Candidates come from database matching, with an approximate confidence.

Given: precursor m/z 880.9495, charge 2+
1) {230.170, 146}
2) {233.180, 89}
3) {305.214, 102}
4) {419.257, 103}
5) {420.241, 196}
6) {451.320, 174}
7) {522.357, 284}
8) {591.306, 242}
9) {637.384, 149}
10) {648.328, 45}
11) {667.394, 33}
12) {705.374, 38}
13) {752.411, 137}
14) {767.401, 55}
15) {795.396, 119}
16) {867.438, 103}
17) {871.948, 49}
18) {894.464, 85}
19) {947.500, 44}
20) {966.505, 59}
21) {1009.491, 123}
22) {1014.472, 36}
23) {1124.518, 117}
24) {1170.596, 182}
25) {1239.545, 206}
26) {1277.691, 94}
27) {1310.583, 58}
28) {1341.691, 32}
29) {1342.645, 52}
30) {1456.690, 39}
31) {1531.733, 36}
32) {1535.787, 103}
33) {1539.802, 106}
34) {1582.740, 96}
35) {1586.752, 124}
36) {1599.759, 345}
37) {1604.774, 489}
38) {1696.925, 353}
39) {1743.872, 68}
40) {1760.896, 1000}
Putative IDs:
* [TMTpro]-NGDGFVDDDAK[TMTpro], 99%
PTMs: a TMTpro tag on the N-terminus and a TMTpro tag on K11 | Chemical formula: C63[13C]14H119N15[15N]4O27 | Calculated mass: 1759.8874 Da | Precursor mass error: -1.7 ppm | Explained intensity: 58% | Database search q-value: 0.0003 | Residues the ladder does not order: G2-D3
Peak labels: whole tag = 305.21; b1 = 419.26; y1 = 451.32; y2 = 522.36; b3 = 591.31; y3 = 637.38; b4 = 648.33; y4 = 752.41; a5 = 767.40; b5 = 795.40; y5 = 867.44; p-H2O^2+ = 871.95; b6 = 894.46; y6 = 966.51; b7 = 1009.49; b8 = 1124.52; y8 = 1170.60; b9 = 1239.55; b10 = 1310.58; y10 = 1342.65; p = 1760.90

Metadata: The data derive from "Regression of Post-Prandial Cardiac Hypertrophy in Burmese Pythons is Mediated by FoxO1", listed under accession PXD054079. Sample source (organism): Python bivittatus. Experimental condition: material: heart ventricle tissue; mixed: pooled feeding timepoints (TMT multiplex). The digestion used trypsin. The mass spectrometer used for acquisition was Q Exactive HF-X. Multiply charged fragments may be listed at their singly charged m/z, since the data were charge-deconvoluted.